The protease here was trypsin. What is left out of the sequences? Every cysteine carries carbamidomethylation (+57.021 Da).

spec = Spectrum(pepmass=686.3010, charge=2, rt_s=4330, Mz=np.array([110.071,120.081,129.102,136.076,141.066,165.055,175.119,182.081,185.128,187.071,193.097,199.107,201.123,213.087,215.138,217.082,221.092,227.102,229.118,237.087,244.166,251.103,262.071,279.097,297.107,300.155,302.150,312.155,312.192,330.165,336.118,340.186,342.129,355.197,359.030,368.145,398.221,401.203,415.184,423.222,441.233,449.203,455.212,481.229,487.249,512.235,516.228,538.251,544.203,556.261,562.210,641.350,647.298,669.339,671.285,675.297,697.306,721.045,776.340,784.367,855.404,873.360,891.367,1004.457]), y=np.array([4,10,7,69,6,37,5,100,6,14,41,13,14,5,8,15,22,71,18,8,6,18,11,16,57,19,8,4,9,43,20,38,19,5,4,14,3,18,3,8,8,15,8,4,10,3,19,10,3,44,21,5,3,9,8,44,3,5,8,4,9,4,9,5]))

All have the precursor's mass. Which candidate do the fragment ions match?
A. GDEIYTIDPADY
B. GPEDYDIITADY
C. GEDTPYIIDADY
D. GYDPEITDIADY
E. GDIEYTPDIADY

Option D: GYDPEITDIADY. b and y ions that find a matching peak: 5 for A, 5 for B, 6 for C, 12 for D and 8 for E.

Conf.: 99%
Marked peaks: 182.081 y1, 297.107 y2, 368.145 y3, 481.229 y4, 697.306 y6, 221.092 b2, 336.118 b3, 562.210 b5, 675.297 b6, 776.340 b7, 891.367 b8, 1004.457 b9, 279.097 y2-H2O, 544.203 b5-H2O, 873.360 b8-H2O, 193.097 a2, 647.298 a6, 185.128 internal IA, 187.071 internal AD, 199.107 internal PE-CO, 201.123 internal DI-CO, 213.087 internal DP, 215.138 internal IT, 217.082 internal TD, 227.102 internal PE, 229.118 internal DI, 300.155 internal DIA, 312.155 internal ITD-H2O, 330.165 internal ITD, 340.186 internal PEI, 342.129 internal DPE, 401.203 internal TDIA, 415.184 internal DIAD, 441.233 internal PEIT, 455.212 internal DPEI, 556.261 internal PEITD, 136.076 Imm-Y